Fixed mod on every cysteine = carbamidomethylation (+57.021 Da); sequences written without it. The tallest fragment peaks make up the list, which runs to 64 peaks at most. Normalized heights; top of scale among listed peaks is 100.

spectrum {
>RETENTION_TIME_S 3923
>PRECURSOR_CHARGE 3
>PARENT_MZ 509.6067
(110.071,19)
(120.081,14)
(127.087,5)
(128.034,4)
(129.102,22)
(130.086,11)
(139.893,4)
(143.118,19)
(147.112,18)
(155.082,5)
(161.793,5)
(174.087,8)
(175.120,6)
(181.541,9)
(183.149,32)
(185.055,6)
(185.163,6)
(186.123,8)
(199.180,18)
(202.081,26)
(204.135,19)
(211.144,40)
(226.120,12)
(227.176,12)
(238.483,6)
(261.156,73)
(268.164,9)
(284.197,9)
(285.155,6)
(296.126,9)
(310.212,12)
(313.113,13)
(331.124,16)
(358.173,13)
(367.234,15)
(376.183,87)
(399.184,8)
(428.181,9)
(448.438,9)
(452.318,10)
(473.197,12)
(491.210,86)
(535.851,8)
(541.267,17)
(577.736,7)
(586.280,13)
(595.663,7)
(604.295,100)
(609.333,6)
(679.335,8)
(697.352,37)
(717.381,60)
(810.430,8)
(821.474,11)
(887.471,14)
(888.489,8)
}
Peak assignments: 147.112 y1+ +K; 204.135 y2+ +G; 261.156 y3+ +G; 376.183 y4+ +N[+0.9840]; 491.210 y5+ +D; 604.295 y6+ +L; 717.381 y7+ +I; 887.471 y9+ +GI; 202.081 b2+ +NS; 331.124 b3+ +E; 428.181 b4+ +P; 541.267 b5+ +L; 697.352 b7+ +VG; 810.430 b8+ +I; 129.102 y1-H2O+; 130.086 y1-NH3+; 186.123 y2-H2O+; 358.173 y4-H2O+; 473.197 y5-H2O+; 586.280 y6-H2O+; 185.055 b2-NH3+; 313.113 b3-H2O+; 679.335 b7-H2O+; 174.087 a2+; 183.149 int(PL-CO); 199.180 int(II-CO); 211.144 int(PL); 227.176 int(II); 284.197 int(GII); 310.212 int(PLV); 367.234 int(PLVG)
Peptide call: NSEPLVGIILDN[+0.9840]GGK
Est. probability: 0.99
Monoisotopic mass: 1525.7988 Da; Precursor mass error: -0.3 ppm; Intensity explained: 79%; Bond coverage: 13 of 14; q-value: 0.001; Source protein: Collagen alpha-1(XIV) chain (Col14a1, Q80X19); Organism: Mus musculus; Precursor neutral mass: 1525.798 Da; Stretches of unproven order: N1-S2

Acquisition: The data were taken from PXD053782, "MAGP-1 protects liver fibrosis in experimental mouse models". The sample was prepared from Mus musculus. Sample details: material: liver extracellular matrix scaffold; genotype: wild type (Mfap2+/+ littermate); treatment: carbon tetrachloride (CCl4) injection; time: 8 weeks of CCl4; extract: decellularized insoluble matrix, in-solution digest. The proteins had been digested by trypsin. Instrument used: LTQ Orbitrap Elite. Fragmentation used: HCD.